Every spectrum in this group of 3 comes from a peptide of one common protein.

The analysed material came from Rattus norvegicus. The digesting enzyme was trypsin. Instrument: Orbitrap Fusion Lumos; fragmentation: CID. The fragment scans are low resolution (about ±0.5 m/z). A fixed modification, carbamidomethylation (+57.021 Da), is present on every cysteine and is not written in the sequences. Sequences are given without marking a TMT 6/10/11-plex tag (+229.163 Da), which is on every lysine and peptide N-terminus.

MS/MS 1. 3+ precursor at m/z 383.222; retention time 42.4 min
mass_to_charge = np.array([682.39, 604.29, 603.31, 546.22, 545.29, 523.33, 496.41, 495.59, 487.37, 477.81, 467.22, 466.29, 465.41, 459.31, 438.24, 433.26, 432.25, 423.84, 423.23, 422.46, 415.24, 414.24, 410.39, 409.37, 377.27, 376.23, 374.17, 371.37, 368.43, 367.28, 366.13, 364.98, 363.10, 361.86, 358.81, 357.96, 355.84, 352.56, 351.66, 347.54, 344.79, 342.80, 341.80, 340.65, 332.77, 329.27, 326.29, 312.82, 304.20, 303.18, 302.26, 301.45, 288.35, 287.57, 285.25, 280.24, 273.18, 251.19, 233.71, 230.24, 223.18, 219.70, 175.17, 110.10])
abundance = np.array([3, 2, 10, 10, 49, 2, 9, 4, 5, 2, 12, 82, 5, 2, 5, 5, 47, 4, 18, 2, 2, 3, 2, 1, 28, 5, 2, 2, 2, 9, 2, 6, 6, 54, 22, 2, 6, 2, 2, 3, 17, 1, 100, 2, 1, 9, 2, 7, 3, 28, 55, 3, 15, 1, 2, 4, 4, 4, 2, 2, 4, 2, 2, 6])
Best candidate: VHHIEQR
Certainty: very high
Also possible: none close
Peak assignments:
- 110.10: H immonium
- 175.17: y1
- 273.18: y4^2
- 302.26: b3^2
- 303.18: y2
- 329.27: b1
- 341.80: y5^2
- 358.81: b4^2
- 377.27: precursor-H2O^3
- 423.23: b5^2
- 432.25: y3
- 433.26: y3 M+1
- 438.24: a2
- 466.29: b2
- 467.22: b2 M+1
- 487.37: b6^2
- 545.29: y4
- 546.22: y4 M+1
- 603.31: b3
- 604.29: b3 M+1
- 682.39: y5

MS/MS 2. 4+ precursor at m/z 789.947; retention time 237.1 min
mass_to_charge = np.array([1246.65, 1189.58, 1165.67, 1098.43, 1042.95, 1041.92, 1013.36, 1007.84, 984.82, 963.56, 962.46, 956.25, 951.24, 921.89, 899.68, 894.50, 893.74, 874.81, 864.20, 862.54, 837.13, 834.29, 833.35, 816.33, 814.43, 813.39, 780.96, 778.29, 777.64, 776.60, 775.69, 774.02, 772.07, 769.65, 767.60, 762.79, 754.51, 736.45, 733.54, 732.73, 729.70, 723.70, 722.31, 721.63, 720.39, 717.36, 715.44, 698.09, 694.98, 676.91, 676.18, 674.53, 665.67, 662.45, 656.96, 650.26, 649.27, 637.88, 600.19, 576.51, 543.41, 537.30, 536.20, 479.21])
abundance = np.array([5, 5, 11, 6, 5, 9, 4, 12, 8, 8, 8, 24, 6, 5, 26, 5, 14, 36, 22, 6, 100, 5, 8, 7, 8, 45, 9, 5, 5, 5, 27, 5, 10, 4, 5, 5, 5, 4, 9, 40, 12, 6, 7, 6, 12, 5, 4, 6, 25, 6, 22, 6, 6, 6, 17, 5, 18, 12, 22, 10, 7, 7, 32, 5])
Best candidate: YQKPVLAAIQGVALGGGLELALGCHY
Certainty: very high
Also possible: none close
Peak assignments:
- 479.21: y3
- 536.20: y4
- 537.30: y4 M+1
- 649.27: y5
- 650.26: y5 M+1
- 720.39: y6
- 833.35: y7
- 834.29: y7 M+1
- 864.20: b12^2
- 899.68: b13^2
- 956.25: b14^2
- 962.46: y8
- 984.82: b15^2
- 1013.36: b16^2
- 1041.92: b17^2 or y21^2
- 1189.58: y11
- 1246.65: y12

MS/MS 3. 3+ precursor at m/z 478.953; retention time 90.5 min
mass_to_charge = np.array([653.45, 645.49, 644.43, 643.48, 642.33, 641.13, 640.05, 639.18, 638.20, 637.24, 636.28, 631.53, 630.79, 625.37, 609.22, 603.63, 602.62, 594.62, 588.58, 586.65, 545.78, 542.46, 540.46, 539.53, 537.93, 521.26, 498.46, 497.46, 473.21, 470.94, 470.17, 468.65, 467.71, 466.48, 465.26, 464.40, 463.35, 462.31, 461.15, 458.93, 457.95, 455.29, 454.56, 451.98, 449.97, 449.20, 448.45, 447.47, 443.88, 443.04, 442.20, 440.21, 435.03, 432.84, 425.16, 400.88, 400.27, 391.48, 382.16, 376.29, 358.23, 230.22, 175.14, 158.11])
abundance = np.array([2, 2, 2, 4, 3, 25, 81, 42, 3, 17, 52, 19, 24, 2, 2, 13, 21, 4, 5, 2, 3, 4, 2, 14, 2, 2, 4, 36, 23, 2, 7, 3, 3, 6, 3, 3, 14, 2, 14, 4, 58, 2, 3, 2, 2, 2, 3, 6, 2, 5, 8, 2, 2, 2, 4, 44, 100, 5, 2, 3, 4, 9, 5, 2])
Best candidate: QYDKPLGR
Certainty: very high
Also possible: none close
Peak assignments:
- 175.14: y1
- 358.23: b1
- 400.27: y5^2
- 442.20: y4
- 457.95: y6^2
- 473.21: precursor-H2O^3
- 497.46: b4^2
- 521.26: b2
- 539.53: y7^2
- 602.62: b6^2
- 630.79: b7^2
- 636.28: b3
- 637.24: b3 M+1

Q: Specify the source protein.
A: Peroxisomal bifunctional enzyme (Ehhadh, P07896).

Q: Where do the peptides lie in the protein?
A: YQKPVLAAIQGVALGGGLELALGCHY (85-110), QYDKPLGR (580-587), VHHIEQR (605-611).

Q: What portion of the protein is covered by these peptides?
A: Residue count: 41 covered of 722 total (6%).